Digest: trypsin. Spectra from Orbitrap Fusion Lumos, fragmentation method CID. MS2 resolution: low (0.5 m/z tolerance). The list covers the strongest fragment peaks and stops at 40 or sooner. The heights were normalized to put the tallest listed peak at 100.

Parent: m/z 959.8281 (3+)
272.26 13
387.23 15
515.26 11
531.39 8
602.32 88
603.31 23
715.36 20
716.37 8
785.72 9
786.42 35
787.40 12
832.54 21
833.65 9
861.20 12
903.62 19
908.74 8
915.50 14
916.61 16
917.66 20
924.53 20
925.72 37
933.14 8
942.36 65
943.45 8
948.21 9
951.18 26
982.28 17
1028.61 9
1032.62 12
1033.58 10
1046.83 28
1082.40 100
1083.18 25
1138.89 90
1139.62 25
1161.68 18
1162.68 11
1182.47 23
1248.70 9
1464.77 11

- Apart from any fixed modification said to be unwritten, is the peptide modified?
  Yes. On the peptide: a TMTpro tag on the N-terminus.

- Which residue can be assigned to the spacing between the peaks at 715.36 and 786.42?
  The spacing of 71.06 matches alanine (A), whose residue mass is 71.04.

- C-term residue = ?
  R, that is, arginine.

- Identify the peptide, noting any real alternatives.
  [TMTpro]-LLSTLAEESSEQQELEALSQDPR (prob. 99%)

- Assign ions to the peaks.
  [(272.26, "y2"), (387.23, "y3"), (515.26, "y4"), (531.39, "b2"), (602.32, "y5"), (603.31, "y5 isotope"), (715.36, "y6"), (716.37, "y6 isotope"), (786.42, "y7"), (787.40, "y7 isotope"), (832.54, "b5"), (833.65, "b5 isotope"), (861.20, "b13^2+"), (903.62, "b6"), (915.50, "y8"), (916.61, "b14-18^2+"), (925.72, "b14^2+"), (982.28, "b15^2+"), (1028.61, "y9"), (1032.62, "b7"), (1046.83, "b16^2+"), (1082.40, "b17^2+"), (1138.89, "b18^2+"), (1139.62, "y10-18"), (1161.68, "b8"), (1162.68, "b8 isotope"), (1182.47, "b19^2+"), (1248.70, "b9"), (1464.77, "b11")]